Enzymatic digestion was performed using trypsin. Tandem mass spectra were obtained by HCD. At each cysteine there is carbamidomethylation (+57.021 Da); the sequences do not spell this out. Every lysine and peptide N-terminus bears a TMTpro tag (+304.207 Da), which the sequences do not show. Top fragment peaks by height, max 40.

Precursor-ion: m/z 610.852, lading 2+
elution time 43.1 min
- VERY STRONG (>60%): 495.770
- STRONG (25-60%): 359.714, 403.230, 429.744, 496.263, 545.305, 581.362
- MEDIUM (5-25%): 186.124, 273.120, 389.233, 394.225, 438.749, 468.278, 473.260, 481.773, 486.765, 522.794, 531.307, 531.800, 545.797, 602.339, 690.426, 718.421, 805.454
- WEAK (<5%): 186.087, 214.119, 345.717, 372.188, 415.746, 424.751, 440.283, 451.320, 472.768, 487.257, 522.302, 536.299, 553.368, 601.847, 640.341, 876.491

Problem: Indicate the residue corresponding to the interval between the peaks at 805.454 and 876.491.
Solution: A difference of 71.037 is observed; it matches alanine (A), residue mass 71.037.

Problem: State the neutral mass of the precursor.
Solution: Applying (m/z − 1.00728) × 2 yields 1219.689 Da.

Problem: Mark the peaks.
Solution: 186.087 [int AN]; 186.124 [int NV-CO]; 214.119 [int NV]; 273.120 [int SAN]; 372.188 [int SANV]; 394.225 [b4-H2O^2]; 403.230 [b4^2]; 429.744 [b5-H2O^2]; 438.749 [b5^2]; 440.283 [a1]; 468.278 [b1]; 486.765 [b6-H2O^2]; 487.257 [b6-NH3^2]; 495.770 [b6^2]; 536.299 [b7-H2O^2]; 545.305 [b7^2]; 553.368 [a2]; 581.362 [b2]; 601.847 [precursor-H2O^2]; 602.339 [precursor-NH3^2]; 640.341 [y6]; 690.426 [a3]; 718.421 [b3]; 805.454 [b4]; 876.491 [b5]

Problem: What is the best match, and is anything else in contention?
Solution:
* YIHSANVL (high, 99%)

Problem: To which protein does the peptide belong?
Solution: Mitogen-activated protein kinase 1 (Mapk1, P63085), residues 137 to 144; number of other genes with the same peptide: 4.

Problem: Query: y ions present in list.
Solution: y6.

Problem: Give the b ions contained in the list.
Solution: b1, b2, b3, b4, b5, b6 and b7.